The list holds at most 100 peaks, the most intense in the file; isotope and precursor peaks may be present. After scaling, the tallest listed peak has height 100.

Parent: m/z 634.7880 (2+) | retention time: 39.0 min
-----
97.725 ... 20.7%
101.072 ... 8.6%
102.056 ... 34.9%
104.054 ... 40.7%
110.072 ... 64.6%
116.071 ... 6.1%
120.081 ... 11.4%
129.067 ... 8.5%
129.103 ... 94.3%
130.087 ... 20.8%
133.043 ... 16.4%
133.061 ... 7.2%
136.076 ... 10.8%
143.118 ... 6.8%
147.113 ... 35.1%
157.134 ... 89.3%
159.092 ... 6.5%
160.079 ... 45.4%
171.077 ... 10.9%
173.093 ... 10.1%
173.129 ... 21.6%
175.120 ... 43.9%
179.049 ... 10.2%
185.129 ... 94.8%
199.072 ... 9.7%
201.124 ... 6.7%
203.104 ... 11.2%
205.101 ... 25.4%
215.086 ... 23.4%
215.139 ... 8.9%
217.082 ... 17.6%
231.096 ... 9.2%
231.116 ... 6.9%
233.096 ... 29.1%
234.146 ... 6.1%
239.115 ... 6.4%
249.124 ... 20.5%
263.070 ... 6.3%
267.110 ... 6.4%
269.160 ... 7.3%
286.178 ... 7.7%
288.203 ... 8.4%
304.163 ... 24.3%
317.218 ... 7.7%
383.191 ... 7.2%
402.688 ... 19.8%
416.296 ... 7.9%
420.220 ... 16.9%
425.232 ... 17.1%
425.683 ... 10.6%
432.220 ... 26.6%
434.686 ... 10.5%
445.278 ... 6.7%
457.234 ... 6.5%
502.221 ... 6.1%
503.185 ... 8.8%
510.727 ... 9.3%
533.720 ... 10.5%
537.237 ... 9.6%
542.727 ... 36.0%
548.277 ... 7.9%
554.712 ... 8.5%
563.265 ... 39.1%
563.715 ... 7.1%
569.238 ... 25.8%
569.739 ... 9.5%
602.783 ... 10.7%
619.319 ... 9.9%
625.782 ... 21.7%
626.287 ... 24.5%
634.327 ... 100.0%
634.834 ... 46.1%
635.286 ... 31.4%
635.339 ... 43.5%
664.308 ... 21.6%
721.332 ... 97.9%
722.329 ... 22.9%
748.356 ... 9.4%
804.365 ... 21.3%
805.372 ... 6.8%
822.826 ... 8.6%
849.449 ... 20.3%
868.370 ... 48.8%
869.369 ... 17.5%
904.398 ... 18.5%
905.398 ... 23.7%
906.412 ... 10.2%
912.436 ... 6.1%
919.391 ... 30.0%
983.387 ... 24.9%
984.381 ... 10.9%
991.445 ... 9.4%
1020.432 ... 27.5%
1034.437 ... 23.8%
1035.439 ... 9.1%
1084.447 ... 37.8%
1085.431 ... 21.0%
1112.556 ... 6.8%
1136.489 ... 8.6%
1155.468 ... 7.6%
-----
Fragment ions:
175.120  y1+ +R
304.163  y2+ +E
432.220  y3+ +Q
563.265  y4+ +M
664.308  y5+ +T
721.332  y6+ +G
868.370  y7+ +M(+15.99)
434.686  y7++
983.387  y8+ +D
1084.447  y9+ +T
542.727  y9++
1155.468  y10+ +A
185.129  b2+ +LA
286.178  b3+ +T
804.365  y7-CH4SO+
402.688  y7-CH4SO++
425.683  y7-H2O++
919.391  y8-CH4SO+
510.727  y9-CH4SO++
533.720  y9-H2O++
569.238  y10-H2O++
383.191  b4-H2O+
157.134  a2+
602.783  prec-CH4SO++
625.782  prec-H2O++
101.072  Q immonium
102.056  E immonium
104.054  M immonium
569.739  y10-H2O++ isotope
626.287  prec-H2O++ isotope
805.372  y7-CH4SO+ isotope
869.369  y7+ isotope
Possible identities:
  LATDM(+15.99)GTMQER	very strong
Modified residues: oxidation on M5 | Chemical formula: C49H85N15O20S2 | Theoretical neutral mass: 1267.5537 Da | Precursor mass error: +6.1 ppm | Explained intensity: 44% | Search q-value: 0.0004 | Protein: ATP synthase subunit beta (NEMVEDRAFT_v1g230667, A7SPP0) | Measured neutral mass: 1267.561 Da | Peptide ends: one end was not made by the enzyme

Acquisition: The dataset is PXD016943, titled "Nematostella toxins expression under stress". The sample comes from Nematostella vectensis. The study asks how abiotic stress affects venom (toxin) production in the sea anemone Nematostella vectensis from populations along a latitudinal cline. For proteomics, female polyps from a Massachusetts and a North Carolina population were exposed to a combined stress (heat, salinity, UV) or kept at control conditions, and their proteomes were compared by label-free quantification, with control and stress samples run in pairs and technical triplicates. Experimental condition: material: whole polyps (3 females pooled); strain: North Carolina population; treatment: control (20 °C, normal conditions). Protein cleavage by trypsin. Note that the data were acquired on Q Exactive with HCD fragmentation.